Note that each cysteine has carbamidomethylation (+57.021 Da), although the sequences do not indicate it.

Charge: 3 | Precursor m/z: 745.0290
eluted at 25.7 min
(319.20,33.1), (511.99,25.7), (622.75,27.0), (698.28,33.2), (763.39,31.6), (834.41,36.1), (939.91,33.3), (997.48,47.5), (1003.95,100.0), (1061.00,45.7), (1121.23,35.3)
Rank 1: ILKEDNHQEEYAESVEATK (90%)
Explained intensity: 63%
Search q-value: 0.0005
Measured neutral mass: 2232.065 Da
Residues whose order the peaks leave open: E4-E10, E13-E16, A17-K19
Assignments:
319.20,y3
763.39,y7
834.41,y8
939.91,y16++
997.48,y9
1003.95,y17++

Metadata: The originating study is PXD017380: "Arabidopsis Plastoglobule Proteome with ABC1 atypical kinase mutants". The specimen is from Arabidopsis thaliana. Experimental condition: strain: Col-0; time: 2.5 weeks growth; medium: soil, 16 hour photoperiod. The digest was prepared with trypsin. Acquisition instrument: Q Exactive.